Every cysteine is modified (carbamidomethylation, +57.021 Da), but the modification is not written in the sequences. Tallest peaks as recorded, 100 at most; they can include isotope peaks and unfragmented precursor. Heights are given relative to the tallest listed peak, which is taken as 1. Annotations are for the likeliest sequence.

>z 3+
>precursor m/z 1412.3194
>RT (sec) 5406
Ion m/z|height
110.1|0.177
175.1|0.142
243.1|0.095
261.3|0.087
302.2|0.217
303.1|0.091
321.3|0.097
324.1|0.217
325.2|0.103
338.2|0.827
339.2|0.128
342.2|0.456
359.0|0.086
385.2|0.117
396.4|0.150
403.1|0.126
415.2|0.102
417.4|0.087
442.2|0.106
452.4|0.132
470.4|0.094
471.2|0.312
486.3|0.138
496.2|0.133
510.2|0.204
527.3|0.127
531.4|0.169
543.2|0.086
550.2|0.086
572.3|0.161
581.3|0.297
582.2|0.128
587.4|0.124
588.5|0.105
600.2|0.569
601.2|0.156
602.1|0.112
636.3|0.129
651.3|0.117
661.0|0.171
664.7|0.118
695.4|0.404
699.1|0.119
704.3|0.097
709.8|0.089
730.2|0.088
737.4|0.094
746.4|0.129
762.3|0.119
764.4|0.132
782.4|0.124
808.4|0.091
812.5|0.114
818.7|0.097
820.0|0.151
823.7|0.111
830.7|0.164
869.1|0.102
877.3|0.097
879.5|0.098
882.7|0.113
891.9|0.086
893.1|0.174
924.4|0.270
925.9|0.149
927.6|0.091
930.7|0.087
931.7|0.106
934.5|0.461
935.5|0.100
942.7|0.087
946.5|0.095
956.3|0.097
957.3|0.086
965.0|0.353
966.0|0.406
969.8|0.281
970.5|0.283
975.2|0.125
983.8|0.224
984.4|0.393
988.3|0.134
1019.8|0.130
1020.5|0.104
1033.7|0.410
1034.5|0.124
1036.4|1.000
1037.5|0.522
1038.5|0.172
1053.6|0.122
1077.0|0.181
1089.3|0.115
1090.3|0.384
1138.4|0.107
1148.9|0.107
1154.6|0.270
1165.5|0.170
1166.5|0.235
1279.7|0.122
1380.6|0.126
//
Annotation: imm H (110.1), y1 (175.1), y2 (338.2), b3 (342.2), y8²⁺ (470.4), b4 (471.2), y4 (510.2), y5 (581.3), b5 (600.2), b5 iso1 (601.2), y6 (695.4), y7 (808.4), b14²⁺ (820.0), b8 (924.4), b17²⁺ (934.5), y17²⁺ (965.0), b18²⁺ (984.4), b9-NH3 (1020.5), b19²⁺ (1033.7), y9 (1036.4), b20²⁺ (1090.3), y10 (1165.5)
Peptide candidates:
* GFHEEPQVLHYDADDGGVVLQPGM(+15.99)TFTIEPMLNAGDYR | secure
Mods: oxidation on M24
Molecular formula: C187H276N48O61S2
Calculated monoisotopic mass: 4233.9412 Da
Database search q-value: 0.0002
Neutral mass: 4233.936 Da

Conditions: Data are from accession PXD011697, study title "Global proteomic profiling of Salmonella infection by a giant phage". Recorded for this sample: organism: Salmonella enterica serovar Typhimurium; material: cells; medium: M9CA medium with glucose. Protease: trypsin. The instrument used was Orbitrap Fusion Lumos. The fragment scans are low resolution (about ±0.5 m/z).